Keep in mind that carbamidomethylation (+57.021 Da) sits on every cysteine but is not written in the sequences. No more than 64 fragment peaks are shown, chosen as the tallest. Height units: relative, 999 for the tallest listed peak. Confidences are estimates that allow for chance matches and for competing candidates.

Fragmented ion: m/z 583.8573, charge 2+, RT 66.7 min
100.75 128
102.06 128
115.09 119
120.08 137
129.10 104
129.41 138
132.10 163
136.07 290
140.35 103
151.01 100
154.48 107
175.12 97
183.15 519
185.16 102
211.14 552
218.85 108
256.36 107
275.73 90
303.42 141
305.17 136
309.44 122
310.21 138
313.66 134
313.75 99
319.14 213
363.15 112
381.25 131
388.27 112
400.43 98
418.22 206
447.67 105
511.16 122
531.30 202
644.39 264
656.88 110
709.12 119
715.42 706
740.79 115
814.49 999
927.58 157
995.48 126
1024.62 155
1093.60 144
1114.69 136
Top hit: AAPLVAILWGR (near certain, 99%)
Modifications: none
Molecular formula: C56H91N15O12
Calculated mass: 1165.6972 Da
Precursor mass error: +2.5 ppm
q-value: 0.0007
From protein: Uracil-DNA glycosylase (ung, P9WFQ9)
Location: 160-170
Organism: Mycobacterium tuberculosis
Measured neutral mass: 1165.700 Da
Residues the ladder does not order: W9-G10
Peak labels: a2+ 115.09, y1+ 175.12, int(PLV) 310.21, int(APLV) 381.25, y3+ 418.22, y4+ 531.30, y5+ 644.39, y6+ 715.42, y7+ 814.49, y8+ 927.58, y9+ 1024.62

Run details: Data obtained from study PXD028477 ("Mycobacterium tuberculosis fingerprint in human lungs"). Species listed for the study: Homo sapiens and Mycobacterium tuberculosis H37Rv. The sample: material: exhaled breath condensate; extract: total protein, trypsin digest. Cleaved with trypsin. Instrument of acquisition: Q Exactive HF-X.